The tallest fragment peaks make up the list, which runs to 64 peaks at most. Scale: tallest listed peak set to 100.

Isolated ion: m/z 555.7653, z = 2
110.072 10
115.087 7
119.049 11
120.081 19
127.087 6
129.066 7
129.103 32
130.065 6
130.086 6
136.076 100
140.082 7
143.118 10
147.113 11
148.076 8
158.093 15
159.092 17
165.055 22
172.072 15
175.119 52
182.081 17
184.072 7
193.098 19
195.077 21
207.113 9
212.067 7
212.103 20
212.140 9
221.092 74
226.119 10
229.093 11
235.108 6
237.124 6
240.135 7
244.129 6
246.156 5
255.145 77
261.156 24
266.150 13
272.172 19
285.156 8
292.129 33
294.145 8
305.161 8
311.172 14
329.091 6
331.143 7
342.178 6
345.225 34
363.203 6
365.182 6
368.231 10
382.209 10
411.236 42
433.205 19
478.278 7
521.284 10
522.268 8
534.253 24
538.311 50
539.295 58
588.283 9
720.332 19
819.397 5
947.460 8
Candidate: YGAVWTGDNK - confident
Mods: none; Formula: C50H71N13O16; Error: +1.7 ppm; Share of listed intensity explained: 35%; Backbone bonds with an ion: 8 of 9; Measured neutral mass: 1109.516 Da; Order not fixed by the main ion series: G7-D8
Fragment ions: y1-H2O at 129.103, y1-NH3 at 130.086, Y immonium at 136.076, y1 at 147.113, W immonium at 159.092, a2 at 193.098, b2 at 221.092, y2-NH3 at 244.129, y2 at 261.156, b3 at 292.129, y4 at 433.205, y5 at 534.253, y6 at 720.332, y7 at 819.397, y9 at 947.460

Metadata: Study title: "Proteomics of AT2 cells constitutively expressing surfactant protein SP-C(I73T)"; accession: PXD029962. Material from Mus musculus was analysed. AT2 cells isolated, proteins extracted by MPLEx, reduced, alkylated, trypsin digested, C18 desalted; nanoLC (70 cm C18) on Q Exactive HF-X, data-dependent HCD, label-free. Sample conditions: strain: C57BL/6J; material: isolated lung alveolar type 2 cells; genotype: Sftpc I73T knock-in (I73T/CreERT). Proteins were cut into peptides with trypsin. MS2 fragmentation method: HCD.